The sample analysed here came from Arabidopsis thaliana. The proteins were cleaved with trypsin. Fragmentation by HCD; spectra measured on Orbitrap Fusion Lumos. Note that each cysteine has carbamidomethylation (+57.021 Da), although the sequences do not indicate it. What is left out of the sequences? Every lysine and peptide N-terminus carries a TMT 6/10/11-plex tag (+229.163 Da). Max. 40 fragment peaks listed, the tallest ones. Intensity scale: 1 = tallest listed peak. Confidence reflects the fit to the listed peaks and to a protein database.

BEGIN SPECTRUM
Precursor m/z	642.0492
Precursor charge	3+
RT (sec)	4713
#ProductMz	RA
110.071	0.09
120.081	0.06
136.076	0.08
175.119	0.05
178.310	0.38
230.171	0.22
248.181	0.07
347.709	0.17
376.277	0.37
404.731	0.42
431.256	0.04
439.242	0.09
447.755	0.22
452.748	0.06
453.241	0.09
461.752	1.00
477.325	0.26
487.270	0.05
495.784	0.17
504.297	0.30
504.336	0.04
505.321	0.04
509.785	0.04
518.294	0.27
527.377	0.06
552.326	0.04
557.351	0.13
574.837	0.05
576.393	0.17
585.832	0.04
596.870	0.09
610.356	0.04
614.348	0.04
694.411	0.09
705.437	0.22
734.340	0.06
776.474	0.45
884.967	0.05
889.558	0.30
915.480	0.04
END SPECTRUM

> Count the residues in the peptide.
Residue count: 13.

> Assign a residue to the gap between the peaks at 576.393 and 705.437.
The observed gap, 129.044, agrees with the residue mass of glutamate (E), 129.043.

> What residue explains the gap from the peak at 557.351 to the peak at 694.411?
With a residue mass of 137.059, histidine (H) matches the gap of 137.060.

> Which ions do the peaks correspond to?
y(1) (376.277), y(2) (477.325), y(3) (576.393), y(4) (705.437), y(5) (776.474), y(6) (889.558), b(3) (557.351), b(4) (694.411), b(4)^2 (347.709), b(5)^2 (404.731), b(6)^2 (461.752), b(7)^2 (518.294), b(8)^2 (574.837), b(9)^2 (610.356), b(6)-H2O^2 (452.748), b(6)-NH3^2 (453.241), b(7)-NH3^2 (509.785), immonium H (110.071), tag ion (230.171)

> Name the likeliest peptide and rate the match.
VLDHNNIIAEVTK
Confidence: firm

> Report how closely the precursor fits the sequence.
m/z (calc) = 642.0471; error = +3.3 ppm.

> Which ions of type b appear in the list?
b3, b4, b5, b6, b7, b8 and b9.

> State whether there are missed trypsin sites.
Zero.

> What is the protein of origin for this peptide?
Cullin-3B (CUL3B, Q9C9L0), residues 680 to 692 (not unique: other genes encoding it, 2).